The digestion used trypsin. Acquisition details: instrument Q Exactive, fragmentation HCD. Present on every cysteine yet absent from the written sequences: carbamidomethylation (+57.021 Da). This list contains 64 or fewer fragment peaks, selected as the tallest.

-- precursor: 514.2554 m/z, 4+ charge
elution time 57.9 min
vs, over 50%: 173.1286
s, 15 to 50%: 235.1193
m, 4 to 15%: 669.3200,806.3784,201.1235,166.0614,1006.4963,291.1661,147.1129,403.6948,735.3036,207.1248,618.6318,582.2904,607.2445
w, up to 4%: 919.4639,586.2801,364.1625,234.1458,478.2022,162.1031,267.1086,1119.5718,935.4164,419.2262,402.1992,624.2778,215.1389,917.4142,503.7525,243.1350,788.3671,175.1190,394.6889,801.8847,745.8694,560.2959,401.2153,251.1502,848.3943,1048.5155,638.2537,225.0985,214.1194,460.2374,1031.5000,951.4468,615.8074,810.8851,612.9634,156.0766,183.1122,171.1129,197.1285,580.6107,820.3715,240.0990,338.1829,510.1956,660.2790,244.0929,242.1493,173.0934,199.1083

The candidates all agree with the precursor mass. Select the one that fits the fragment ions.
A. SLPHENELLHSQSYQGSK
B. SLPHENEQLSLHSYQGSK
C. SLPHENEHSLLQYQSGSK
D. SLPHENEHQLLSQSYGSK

B - SLPHENEQLSLHSYQGSK. The number of matched b and y ions is 10 for A, 20 for B, 8 for C and 8 for D.

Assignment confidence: confident, 99%
Labelled peaks: y1 +K (147.1129), y2 +S (234.1458), y3 +G (291.1661), y4 +Q (419.2262), y5 +Y (582.2904), y6 +S (669.3200), y7 +H (806.3784), y7 2+ (403.6948), y8 +L (919.4639), y8 2+ (460.2374), y9 +S (1006.4963), y9 2+ (503.7525), y10 +L (1119.5718), y10 2+ (560.2959), y13 2+ +NEQ (745.8694), y15 3+ +HE (586.2801), y16 3+ +P (618.6318), b2 +SL (201.1235), b8 (935.4164), b9 +L (1048.5155), y4-H2O (401.2153), y4-NH3 (402.1992), y7-H2O (788.3671), y7-H2O 2+ (394.6889), y14-NH3 2+ (801.8847), b2-H2O (183.1122), b8-H2O (917.4142), b11-H2O 2+ (615.8074), a2 (173.1286), internal PH-CO (207.1248), internal HS (225.0985), internal PH (235.1193), internal QL (242.1493), internal EN (244.0929), internal LH (251.1502), internal HE (267.1086), internal SLH (338.1829), internal PHE (364.1625), internal PHEN (478.2022), internal HENE (510.1956), internal PHENE (607.2445), internal PHENEQ (735.3036)